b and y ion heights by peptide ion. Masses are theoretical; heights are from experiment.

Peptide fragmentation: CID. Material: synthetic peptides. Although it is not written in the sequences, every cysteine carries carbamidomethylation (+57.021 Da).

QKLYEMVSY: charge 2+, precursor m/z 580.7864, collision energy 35
-----
182.08 0.32 y1
269.11 1.00 y2
368.18 0.12 y3
370.24 0.05 b3
446.73 0.10 b7 2+
490.25 0.50 b8 2+
499.22 0.30 y4
516.76 0.15 y8 2+
533.31 0.15 b4
628.26 0.18 y5
662.35 0.12 b5
791.33 0.05 y6
793.39 0.15 b6
892.46 0.92 b7
904.41 0.12 y7
979.49 0.32 b8
-----

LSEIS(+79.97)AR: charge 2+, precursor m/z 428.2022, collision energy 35
-----
175.12 0.21 y1
201.12 0.91 b2
246.16 0.20 y2
328.14 0.10 y5 2+
330.17 0.30 b3
371.66 0.29 y6 2+
413.15 0.70 y3
443.25 0.14 b4
526.24 0.59 y4
610.25 0.01 b5
655.28 1.00 y5
681.29 0.02 b6
742.31 0.70 y6
-----

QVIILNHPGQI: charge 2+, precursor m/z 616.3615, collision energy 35
-----
228.13 0.07 b2
341.22 0.08 b3
389.71 0.01 y7 2+
409.75 0.09 b7 2+
414.23 0.14 y4
446.26 0.11 y8 2+
454.30 0.04 b4
486.78 0.02 b9 2+
502.80 0.06 y9 2+
550.81 1.00 b10 2+
551.29 0.28 y5
552.33 0.01 y10 2+
567.39 0.04 b5
665.34 0.24 y6
681.43 0.01 b6
778.42 0.32 y7
818.49 0.06 b7
891.50 0.16 y8
1004.59 0.17 y9
1100.62 0.07 b10
-----

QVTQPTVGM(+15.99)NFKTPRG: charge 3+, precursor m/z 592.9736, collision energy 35
-----
228.13 0.02 b2
329.18 0.02 b3
430.24 0.01 y4
457.24 0.01 b4
483.74 0.02 y8 2+
512.26 0.12 y9 2+
558.34 0.02 y5
561.79 0.03 y10 2+
612.31 0.02 y11 2+
660.84 1.00 y12 2+
724.86 0.05 b13 2+
775.39 0.37 y14 2+
-----

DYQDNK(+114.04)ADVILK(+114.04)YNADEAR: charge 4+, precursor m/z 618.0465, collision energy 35
-----
245.62 0.02 y4 2+
246.16 0.04 y2
279.10 0.04 b2
338.16 0.02 y6 2+
360.84 0.01 y8 3+
375.20 0.07 y3
407.16 0.04 b3
419.69 0.16 y7 2+
436.23 0.06 y10 3+
439.69 0.05 b6 2+
469.25 0.07 y11 3+
475.20 0.11 b7 2+
490.23 0.16 y4
522.18 0.04 b4
531.27 0.07 y13 3+
532.72 0.22 b8 2+
540.76 0.52 y8 2+
544.61 0.06 b12 3+
561.26 0.45 y5
582.25 0.35 b9 2+
597.30 1.00 y9 2+
598.96 0.21 b13 3+
611.99 0.03 y14 3+
636.23 0.06 b5
636.97 0.06 b14 3+
638.79 0.20 b10 2+
650.00 0.05 y15 3+
653.84 0.53 y10 2+
660.65 0.08 b15 3+
675.31 0.15 y6
688.34 0.18 y16 3+
695.34 0.27 b11 2+
699.00 0.03 b16 3+
703.38 0.16 y11 2+
731.03 0.28 y17 3+
760.89 0.54 y12 2+
765.69 0.03 b18 3+
785.38 0.03 y18 3+
796.41 0.12 y13 2+
816.40 0.12 b12 2+
838.37 0.07 y7
878.36 0.05 b6
897.94 0.03 b13 2+
917.48 0.01 y14 2+
949.40 0.04 b7
954.96 0.02 b14 2+
974.50 0.01 y15 2+
990.48 0.01 b15 2+
1032.01 0.02 y16 2+
1047.99 0.07 b16 2+
1064.43 0.04 b8
1163.50 0.06 b9
1276.58 0.01 b10
-----